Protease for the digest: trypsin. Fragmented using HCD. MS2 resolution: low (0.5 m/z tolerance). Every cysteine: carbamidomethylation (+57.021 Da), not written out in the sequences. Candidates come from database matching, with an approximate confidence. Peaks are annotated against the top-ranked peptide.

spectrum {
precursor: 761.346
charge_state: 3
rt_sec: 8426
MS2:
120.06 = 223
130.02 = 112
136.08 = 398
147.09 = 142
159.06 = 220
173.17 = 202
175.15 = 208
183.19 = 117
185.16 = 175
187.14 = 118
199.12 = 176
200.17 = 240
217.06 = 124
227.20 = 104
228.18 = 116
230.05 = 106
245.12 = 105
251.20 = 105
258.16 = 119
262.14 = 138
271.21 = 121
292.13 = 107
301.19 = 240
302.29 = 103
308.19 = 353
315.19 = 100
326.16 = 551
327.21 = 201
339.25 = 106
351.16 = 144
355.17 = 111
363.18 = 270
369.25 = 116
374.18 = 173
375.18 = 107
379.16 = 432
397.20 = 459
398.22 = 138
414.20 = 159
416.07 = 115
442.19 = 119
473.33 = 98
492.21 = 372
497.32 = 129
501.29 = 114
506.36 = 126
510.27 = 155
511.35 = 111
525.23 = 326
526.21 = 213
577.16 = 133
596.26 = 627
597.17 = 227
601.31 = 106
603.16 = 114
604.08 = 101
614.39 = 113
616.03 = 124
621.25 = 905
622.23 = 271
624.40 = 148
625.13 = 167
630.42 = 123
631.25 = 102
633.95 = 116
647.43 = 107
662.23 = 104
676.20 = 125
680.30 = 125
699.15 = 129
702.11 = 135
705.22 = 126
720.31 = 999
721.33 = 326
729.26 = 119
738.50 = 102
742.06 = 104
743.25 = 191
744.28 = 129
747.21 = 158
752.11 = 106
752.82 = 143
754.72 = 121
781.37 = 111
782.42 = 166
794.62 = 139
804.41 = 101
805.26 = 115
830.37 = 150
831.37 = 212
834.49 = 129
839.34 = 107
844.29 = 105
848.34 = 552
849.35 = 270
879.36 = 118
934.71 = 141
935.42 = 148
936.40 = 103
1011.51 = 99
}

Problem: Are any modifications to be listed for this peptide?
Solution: Yes. Reportable: cyclisation to pyroglutamate on the N-terminus.

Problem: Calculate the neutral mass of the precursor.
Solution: Taking the proton mass 1.00728 off the m/z and then multiplying by 3 gives 2281.016 Da.

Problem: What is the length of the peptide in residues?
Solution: Length: 20 residues.

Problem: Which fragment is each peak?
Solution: {"175.15": "y1 +R", "262.14": "y2 +S", "363.18": "y3 +T", "492.21": "y4 +E", "621.25": "y5 +E", "720.31": "y6 +V", "848.34": "y7 +Q", "1011.51": "y8 +Y", "614.39": "y10^2 +TD", "326.16": "b3 +(-17.03)-QIT", "397.20": "b4 +A", "525.23": "b5 +Q", "596.26": "b6 +A", "245.12": "y2-NH3", "830.37": "y7-H2O", "308.19": "b3-H2O", "379.16": "b4-H2O", "831.37": "b15^2 or y7-NH3", "879.36": "y15^2 or b8-H2O", "136.08": "Imm-Y", "159.06": "Imm-W", "398.22": "b4 M+1", "597.17": "b6 M+1", "622.23": "y5 M+1", "721.33": "y6 M+1", "849.35": "y7 M+1"}

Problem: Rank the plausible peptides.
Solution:
#1 (-17.03)-QITAQAWDGTTDYQVEETSR, 99%

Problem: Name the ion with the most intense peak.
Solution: The annotation at m/z 720.31 is y6, which stands for the last 6 residues (VEETSR), charge 1+.

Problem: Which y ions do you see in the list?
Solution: y1, y2, y3, y4, y5, y6, y7, y8 and y10.

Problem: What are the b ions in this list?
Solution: b3, b4, b5 and b6.

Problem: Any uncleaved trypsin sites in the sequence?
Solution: No.